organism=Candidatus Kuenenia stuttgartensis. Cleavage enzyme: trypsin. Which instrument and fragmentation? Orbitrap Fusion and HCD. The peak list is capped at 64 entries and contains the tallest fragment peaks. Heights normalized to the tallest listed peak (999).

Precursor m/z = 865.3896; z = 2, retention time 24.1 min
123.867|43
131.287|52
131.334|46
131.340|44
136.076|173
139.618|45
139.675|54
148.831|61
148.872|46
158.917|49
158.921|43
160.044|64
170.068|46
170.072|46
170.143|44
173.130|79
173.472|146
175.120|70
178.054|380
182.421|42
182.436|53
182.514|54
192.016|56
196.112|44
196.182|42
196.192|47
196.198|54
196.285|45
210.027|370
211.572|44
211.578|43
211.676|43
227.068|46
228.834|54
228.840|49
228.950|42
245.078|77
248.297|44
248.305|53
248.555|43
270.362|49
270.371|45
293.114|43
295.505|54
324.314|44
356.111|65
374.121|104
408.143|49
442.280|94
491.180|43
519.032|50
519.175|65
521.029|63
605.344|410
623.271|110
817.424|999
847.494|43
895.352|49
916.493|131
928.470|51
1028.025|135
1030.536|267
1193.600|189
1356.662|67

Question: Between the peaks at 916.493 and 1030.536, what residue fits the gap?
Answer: The separation is 114.043, consistent with asparagine (N) at residue mass 114.043.

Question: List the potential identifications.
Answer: EDEYYNVPDYPVAR
P(correct): 99%

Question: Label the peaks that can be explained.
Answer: Y immonium at 136.08, y1 at 175.12, b2-H2O at 227.07, b2 at 245.08, internal-EY at 293.11, b3-H2O at 356.11, b3 at 374.12, internal-DEY at 408.14, y4 at 442.28, b4-H2O at 519.18, y5 at 605.34, y7 at 817.42, b7-H2O at 895.35, y8 at 916.49, y9 at 1030.54, y10 at 1193.60, y11 at 1356.66

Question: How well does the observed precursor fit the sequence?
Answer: The calculated m/z comes out at 865.3888, for an error of +0.9 ppm.